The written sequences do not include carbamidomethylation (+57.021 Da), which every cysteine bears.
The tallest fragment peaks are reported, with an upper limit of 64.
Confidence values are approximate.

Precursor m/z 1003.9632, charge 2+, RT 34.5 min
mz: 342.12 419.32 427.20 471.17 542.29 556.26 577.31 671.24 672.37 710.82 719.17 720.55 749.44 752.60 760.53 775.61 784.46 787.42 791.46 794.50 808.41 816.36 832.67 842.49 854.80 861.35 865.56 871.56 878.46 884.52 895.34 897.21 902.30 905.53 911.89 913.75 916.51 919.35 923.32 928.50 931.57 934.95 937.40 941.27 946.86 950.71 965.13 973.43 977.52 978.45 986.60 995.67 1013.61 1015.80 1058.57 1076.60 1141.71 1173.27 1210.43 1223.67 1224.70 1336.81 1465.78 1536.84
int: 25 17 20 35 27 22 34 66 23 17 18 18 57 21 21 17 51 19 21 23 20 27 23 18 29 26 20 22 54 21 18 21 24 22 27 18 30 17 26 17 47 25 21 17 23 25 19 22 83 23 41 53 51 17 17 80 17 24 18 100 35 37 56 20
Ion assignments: y_5 at 419.32, y_7 +SA at 577.31, y_9 +GD at 749.44, y_10 +E at 878.46, y_11 +V at 977.52, y_12 +V at 1076.60, y_13 +F at 1223.67, y_14 +L at 1336.81, y_15 +E at 1465.78, y_16 +A at 1536.84, b_3 +DPE at 342.12, b_4 +E at 471.17, b_5 +A at 542.29, b_6 +E at 671.24, b_7 +L at 784.46, b_8 +F at 931.57, y_12-H2O at 1058.57, b_6 iso1 at 672.37, y_11 iso1 at 978.45, y_13 iso1 at 1224.70
Sequences that fit:
1. DPEEAELFVVEGDSAGGSAK, 99%
Modifications: none; Calculated mass: 2005.9116 Da; Matched intensity: 47%; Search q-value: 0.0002; Observed mass: 2005.912 Da; Residues the ladder does not order: D1-E3, G12-D13, S14-A15, G16-K20

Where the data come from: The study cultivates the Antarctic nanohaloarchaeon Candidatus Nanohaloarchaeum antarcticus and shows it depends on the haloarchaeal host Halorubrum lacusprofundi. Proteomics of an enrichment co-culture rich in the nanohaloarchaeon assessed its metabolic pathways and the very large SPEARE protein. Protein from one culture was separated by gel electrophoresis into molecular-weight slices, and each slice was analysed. Conditions of this sample: run type: fraction series; organism: Candidatus Nanohaloarchaeum antarcticus with Halorubrum lacusprofundi (enrichment co-culture); material: cells (whole cell protein extract); extract: SDS-PAGE gel slice, in-gel trypsin digest; fraction: gel slice 95-175 kDa. Cleavage enzyme: trypsin. The mass spectrometer was Orbitrap Fusion Lumos. Low-resolution MS/MS; allow 0.5 m/z on fragment masses.